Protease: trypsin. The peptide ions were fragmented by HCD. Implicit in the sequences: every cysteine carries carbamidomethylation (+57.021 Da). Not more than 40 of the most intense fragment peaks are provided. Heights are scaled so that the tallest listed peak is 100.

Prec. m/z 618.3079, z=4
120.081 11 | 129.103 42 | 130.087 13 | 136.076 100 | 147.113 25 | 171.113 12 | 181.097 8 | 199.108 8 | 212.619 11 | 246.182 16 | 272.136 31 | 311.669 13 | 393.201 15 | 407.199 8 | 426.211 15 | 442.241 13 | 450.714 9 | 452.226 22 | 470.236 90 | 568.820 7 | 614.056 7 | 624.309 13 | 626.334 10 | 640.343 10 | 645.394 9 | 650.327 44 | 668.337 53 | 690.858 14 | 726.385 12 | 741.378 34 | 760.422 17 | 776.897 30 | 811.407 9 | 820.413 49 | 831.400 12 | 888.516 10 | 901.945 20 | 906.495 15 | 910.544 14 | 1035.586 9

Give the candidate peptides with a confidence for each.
{"RDPTPTYSATEDTFKDTANLVK": "99%"}

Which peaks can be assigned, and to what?
* 120.081 = immonium F
* 129.103 = y1-H2O
* 130.087 = y1-NH3
* 136.076 = immonium Y
* 147.113 = y1
* 171.113 = internal PT-CO
* 181.097 = internal PT-H2O
* 199.108 = internal PT
* 246.182 = y2
* 272.136 = b2
* 407.199 = b7-H2O^2
* 442.241 = a4
* 450.714 = b8-H2O^2
* 452.226 = b4-H2O
* 470.236 = b4
* 568.820 = y10^2
* 614.056 = prec-NH3^4
* 626.334 = y11^2
* 640.343 = a6
* 645.394 = y6
* 650.327 = b6-H2O
* 668.337 = b6
* 690.858 = y12^2
* 741.378 = y13^2
* 760.422 = y7
* 776.897 = y14^2
* 811.407 = y15-H2O^2
* 820.413 = y15^2
* 831.400 = b7
* 888.516 = y8
* 901.945 = y16^2
* 1035.586 = y9

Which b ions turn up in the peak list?
b2, b4, b6 and b7.

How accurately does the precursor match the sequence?
The theoretical m/z is 618.3079, which gives an error of +0.1 ppm.